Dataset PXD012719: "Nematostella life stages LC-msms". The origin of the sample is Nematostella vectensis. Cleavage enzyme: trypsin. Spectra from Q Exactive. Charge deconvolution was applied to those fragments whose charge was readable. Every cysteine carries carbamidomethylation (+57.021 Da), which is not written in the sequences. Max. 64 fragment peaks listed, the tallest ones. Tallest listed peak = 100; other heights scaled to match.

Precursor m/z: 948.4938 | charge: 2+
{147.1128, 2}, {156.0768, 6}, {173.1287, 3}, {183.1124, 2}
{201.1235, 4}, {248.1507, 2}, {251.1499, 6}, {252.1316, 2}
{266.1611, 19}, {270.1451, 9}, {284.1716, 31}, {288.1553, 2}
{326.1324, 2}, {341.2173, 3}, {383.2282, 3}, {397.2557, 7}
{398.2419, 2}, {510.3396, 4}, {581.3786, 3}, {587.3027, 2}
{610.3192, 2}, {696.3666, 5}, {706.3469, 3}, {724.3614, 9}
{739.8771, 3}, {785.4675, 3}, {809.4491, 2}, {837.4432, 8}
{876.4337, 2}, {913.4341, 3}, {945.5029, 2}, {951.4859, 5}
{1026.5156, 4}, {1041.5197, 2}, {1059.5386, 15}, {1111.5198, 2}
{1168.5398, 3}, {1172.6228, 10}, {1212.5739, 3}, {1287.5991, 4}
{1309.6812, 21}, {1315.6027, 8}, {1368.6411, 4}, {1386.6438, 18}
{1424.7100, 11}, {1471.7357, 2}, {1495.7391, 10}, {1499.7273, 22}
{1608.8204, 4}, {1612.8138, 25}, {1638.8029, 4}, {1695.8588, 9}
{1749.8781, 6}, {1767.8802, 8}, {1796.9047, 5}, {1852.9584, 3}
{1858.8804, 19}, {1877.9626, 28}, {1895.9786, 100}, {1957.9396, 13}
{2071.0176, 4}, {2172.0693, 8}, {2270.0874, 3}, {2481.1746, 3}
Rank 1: VTSIADHLNCGFALIHK
Reliability: 0.99
Next best: n/a
Modified residues: only the fixed ones
Formula: C84H134N24O24S
Calculated monoisotopic mass: 1894.9724 Da
Error: +0.4 ppm
Matched intensity: 75%
Species: Nematostella vectensis
Precursor neutral mass: 1894.973 Da
Marked peaks: 147.1128 (y1) | 173.1287 (a2) | 183.1124 (b2-H2O) | 201.1235 (b2) | 251.1499 (HL internal) | 266.1611 (y2-H2O) | 270.1451 (b3-H2O) | 284.1716 (y2) | 288.1553 (b3) | 383.2282 (b4-H2O) | 397.2557 (y3) | 510.3396 (y4) | 581.3786 (y5) | 587.3027 (b6) | 696.3666 (a7) | 706.3469 (b7-H2O) | 724.3614 (b7) | 785.4675 (y7) | 809.4491 (a8) | 837.4432 (b8) | 945.5029 (y8) | 951.4859 (b9) | 1059.5386 (y9) | 1111.5198 (b10) | 1168.5398 (b11) | 1172.6228 (y10) | 1309.6812 (y11) | 1315.6027 (b12) | 1368.6411 (b13-H2O) | 1386.6438 (b13) | 1424.7100 (y12) | 1471.7357 (a14) | 1495.7391 (y13) | 1499.7273 (b14) | 1608.8204 (y14) | 1612.8138 (b15) | 1695.8588 (y15) | 1749.8781 (b16) | 1796.9047 (y16) | 1895.9786 (precursor)